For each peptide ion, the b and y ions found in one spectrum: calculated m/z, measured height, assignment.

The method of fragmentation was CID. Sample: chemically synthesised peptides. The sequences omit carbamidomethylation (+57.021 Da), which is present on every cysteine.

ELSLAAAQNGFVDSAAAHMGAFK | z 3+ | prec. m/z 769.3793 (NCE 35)
243.134; 17 "b2"
277.144; 1 "y5 2+"
294.181; 11 "y2"
330.166; 16 "b3"
365.218; 5 "y3"
381.192; 4 "y7 2+"
422.240; 3 "y4"
443.250; 15 "b4"
452.229; 10 "y9 2+"
495.745; 7 "y10 2+"
514.287; 47 "b5"
553.258; 22 "y11 2+"
553.280; 22 "y5"
585.324; 50 "b6"
602.793; 8 "y12 2+"
656.361; 99 "b7"
690.339; 37 "y6"
704.838; 74 "y14 2+"
761.859; 134 "y15 2+"
784.420; 20 "b8"
861.407; 999 "y17 2+"
877.429; 1 "b18 2+"
903.451; 12 "y9"
942.949; 6 "b19 2+"
955.484; 15 "b10"
971.460; 6 "b20 2+"
990.483; 73 "y10"
1006.978; 9 "b21 2+"
1080.513; 11 "b22 2+"
1089.044; 4 "y22 2+"
1102.553; 5 "b11"
1105.510; 8 "y11"
1204.578; 3 "y12"
1351.646; 2 "y13"
1403.680; 1 "b14"
1408.668; 3 "y14"
1522.711; 2 "y15"
1616.792; 1 "b17"

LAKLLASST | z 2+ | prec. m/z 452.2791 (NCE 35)
185.128; 168 "b2"
207.098; 140 "y2"
270.199; 1 "b5 2+"
294.130; 122 "y3"
305.718; 3 "b6 2+"
313.223; 62 "b3"
349.234; 14 "b7 2+"
360.219; 3 "y7 2+"
365.167; 383 "y4"
392.750; 124 "b8 2+"
395.737; 35 "y8 2+"
426.307; 111 "b4"
478.251; 101 "y5"
539.392; 999 "b5"
591.335; 136 "y6"
610.429; 462 "b6"
697.461; 281 "b7"
719.430; 532 "y7"
784.493; 285 "b8"
790.467; 89 "y8"

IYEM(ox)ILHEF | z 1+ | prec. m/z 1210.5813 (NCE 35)
406.197; 8 "b3"
432.188; 222 "y3"
545.272; 106 "y4"
553.233; 67 "b4"
658.356; 36 "y5"
666.317; 132 "b5"
779.401; 146 "b6"
805.391; 81 "y6"
916.460; 567 "b7"
934.434; 60 "y7"
1045.502; 999 "b8"
1097.497; 14 "y8"

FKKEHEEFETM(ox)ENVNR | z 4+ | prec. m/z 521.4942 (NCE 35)
175.119; 41 "y1"
202.636; 1 "b3 2+"
224.127; 1 "b5 3+"
251.640; 47 "y4 2+"
276.171; 18 "b2"
289.162; 502 "y2"
310.156; 1 "b7 3+"
316.162; 1 "y5 2+"
359.178; 3 "b8 3+"
388.230; 665 "y3"
389.679; 415 "y6 2+"
400.208; 33 "b6 2+"
404.266; 2 "b3"
440.203; 128 "y7 2+"
464.730; 59 "b7 2+"
502.273; 786 "y4"
504.724; 67 "y8 2+"
533.308; 13 "b4"
538.264; 49 "b8 2+"
560.570; 155 "y13 3+"
565.915; 7 "b13 3+"
578.259; 27 "y9 2+"
602.785; 308 "b9 2+"
603.269; 330 "y14 3+"
631.316; 999 "y5"
636.953; 62 "b15 3+"
653.309; 969 "b10 2+"
670.367; 15 "b5"
707.301; 4 "y11 2+"
726.827; 719 "b11 2+"
778.351; 19 "y6"
791.348; 290 "b12 2+"
799.410; 6 "b6"
840.352; 34 "y13 2+"
848.370; 213 "b13 2+"
879.399; 3 "y7"
897.904; 5 "b14 2+"
928.452; 2 "b7"
968.447; 1 "y15 2+"
1075.521; 1 "b8"
1204.563; 1 "b9"
1305.611; 1 "b10"